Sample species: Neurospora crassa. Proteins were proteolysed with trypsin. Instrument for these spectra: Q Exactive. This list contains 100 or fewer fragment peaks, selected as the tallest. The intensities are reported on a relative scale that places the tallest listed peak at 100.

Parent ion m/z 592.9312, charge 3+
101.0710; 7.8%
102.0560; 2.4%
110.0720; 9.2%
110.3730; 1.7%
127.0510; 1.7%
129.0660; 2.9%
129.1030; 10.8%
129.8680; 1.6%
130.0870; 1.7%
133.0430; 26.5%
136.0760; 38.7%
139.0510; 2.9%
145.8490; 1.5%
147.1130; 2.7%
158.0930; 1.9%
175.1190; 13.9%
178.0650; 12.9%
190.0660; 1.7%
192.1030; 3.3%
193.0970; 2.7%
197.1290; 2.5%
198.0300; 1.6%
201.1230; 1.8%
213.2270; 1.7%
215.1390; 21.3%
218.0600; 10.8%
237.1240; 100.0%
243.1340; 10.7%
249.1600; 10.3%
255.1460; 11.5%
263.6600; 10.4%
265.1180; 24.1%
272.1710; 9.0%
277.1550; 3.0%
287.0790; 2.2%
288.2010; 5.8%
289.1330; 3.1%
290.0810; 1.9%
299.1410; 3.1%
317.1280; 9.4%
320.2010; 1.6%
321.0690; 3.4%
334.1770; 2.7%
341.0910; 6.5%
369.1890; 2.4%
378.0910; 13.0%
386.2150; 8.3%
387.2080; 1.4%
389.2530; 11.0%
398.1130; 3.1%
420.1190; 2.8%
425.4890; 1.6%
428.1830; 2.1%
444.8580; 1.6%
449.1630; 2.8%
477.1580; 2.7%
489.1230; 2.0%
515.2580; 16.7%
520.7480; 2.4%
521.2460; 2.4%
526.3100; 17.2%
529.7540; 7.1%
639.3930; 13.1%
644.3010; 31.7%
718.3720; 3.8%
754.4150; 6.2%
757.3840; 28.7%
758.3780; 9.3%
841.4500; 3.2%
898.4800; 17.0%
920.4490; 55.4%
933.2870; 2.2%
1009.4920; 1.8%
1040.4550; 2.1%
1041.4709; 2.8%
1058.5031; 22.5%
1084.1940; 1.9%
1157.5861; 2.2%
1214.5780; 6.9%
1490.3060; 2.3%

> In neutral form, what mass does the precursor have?
It is 1775.772 Da, since (m/z − 1.00728) × 3 gives that value.

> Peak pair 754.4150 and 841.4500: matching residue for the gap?
With a residue mass of 87.0320, serine (S) matches the gap of 87.0350.

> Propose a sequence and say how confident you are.
1. IEC[+57.0215]C[+57.0215]GVC[+57.0215]GSDIHTLR [almost certain, 99%]

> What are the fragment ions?
imm(C(cam)) at 133.0430, y9 at 1058.5031, a2 at 215.1390, y4 at 526.3100, y8 at 898.4800, y1 at 175.1190, y5 at 639.3930, internal C[+57.0215]C[+57.0215]G at 378.0910, y4-NH3(2+) at 255.1460, y3 at 389.2530, b2 at 243.1340, y4(2+) at 263.6600, internal C[+57.0215]GV at 317.1280, imm(H) at 110.0720, y9(2+) at 529.7540, y11 at 1214.5780, y6 at 754.4150, y2 at 288.2010, y7 at 841.4500, y9-NH3 at 1041.4709, internal C[+57.0215]GSD at 420.1190, internal C[+57.0215]C[+57.0215]GV at 477.1580, imm(E) at 102.0560, y9-NH3(2+) at 521.2460, y9-H2O(2+) at 520.7480, y10 at 1157.5861, y1-NH3 at 158.0930, y5(2+) at 320.2010

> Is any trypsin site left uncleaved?
None.

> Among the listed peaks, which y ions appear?
y1, y2, y3, y4, y5, y6, y7, y8, y9, y10 and y11.